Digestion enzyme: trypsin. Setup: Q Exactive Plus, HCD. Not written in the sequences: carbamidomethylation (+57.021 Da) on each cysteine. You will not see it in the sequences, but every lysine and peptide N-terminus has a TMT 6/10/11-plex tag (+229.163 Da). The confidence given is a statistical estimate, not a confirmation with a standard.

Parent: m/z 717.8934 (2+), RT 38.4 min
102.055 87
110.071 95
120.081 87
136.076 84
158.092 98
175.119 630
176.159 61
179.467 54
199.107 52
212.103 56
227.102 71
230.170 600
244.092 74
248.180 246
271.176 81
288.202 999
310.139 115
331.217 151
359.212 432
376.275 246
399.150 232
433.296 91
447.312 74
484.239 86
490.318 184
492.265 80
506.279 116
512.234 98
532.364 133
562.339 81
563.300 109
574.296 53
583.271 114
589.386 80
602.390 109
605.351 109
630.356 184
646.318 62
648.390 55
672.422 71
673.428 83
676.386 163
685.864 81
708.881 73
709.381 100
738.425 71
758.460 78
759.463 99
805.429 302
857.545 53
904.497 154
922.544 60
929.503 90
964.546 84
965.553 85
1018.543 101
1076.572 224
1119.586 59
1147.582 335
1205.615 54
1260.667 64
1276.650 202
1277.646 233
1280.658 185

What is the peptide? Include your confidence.
* EFGIEVNEIR: 99%

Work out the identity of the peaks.
m/z 288.202: y2
m/z 175.119: y1
m/z 230.170: whole tag
m/z 359.212: b1
m/z 1147.582: b8
m/z 805.429: b5
m/z 1076.572: y9
m/z 630.356: y5
m/z 676.386: b4
m/z 904.497: b6
m/z 331.217: a1
m/z 506.279: b2
m/z 563.300: b3
m/z 1018.543: b7
m/z 709.381: p-NH3²⁺
m/z 158.092: y1-NH3
m/z 929.503: y8
m/z 102.055: immonium E
m/z 120.081: immonium F
m/z 271.176: y2-NH3
m/z 244.092: int. NE
m/z 708.881: p-H2O²⁺
m/z 1260.667: b9
m/z 1119.586: a8
m/z 648.390: a4

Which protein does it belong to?
Small ribosomal subunit protein uS3 (rpsC, A0A6P1ZF95), residues 97 to 106.

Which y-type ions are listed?
y1, y2, y5, y8 and y9.

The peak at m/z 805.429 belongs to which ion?
m/z 805.429 is identified as b5, representing the first 5 residues (EFGIE), charge 1+.